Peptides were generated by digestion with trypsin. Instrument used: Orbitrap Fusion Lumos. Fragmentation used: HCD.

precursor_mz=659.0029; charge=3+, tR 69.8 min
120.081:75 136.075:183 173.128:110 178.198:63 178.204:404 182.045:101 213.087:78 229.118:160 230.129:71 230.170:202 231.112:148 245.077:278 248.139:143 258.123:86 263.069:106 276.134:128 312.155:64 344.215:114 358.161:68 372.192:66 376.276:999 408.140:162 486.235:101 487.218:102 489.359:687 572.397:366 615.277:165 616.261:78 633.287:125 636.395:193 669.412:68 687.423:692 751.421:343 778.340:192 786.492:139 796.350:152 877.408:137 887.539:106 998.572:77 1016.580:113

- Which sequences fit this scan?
  QFIDEYVETVDM(ox)LK(tmt) (prob. 99%)

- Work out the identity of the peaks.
  120.081,imm F
136.075,imm Y
229.118,internal ID
230.170,cleaved tag
245.077,internal DE
248.139,a2
258.123,b2-18
263.069,internal DM(ox)
276.134,b2
358.161,internal IDE
372.192,b3-17
376.276,y1
408.140,internal DEY
486.235,b4-18
487.218,b4-17
489.359,y2
572.397,y3-64
615.277,b5-18
616.261,b5-17
633.287,b5
636.395,y3
687.423,y4-64
751.421,y4
778.340,b6-18
786.492,y5-64
796.350,b6
877.408,b7-18
887.539,y6-64
1016.580,y7-64

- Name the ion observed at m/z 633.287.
  Ion b5 is the peak at m/z 633.287: the first 5 residues (QFIDE), charge 1+.

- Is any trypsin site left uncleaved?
  No, none.

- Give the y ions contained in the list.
  y1, y2, y3 and y4.

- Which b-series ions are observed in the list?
  b2, b5 and b6.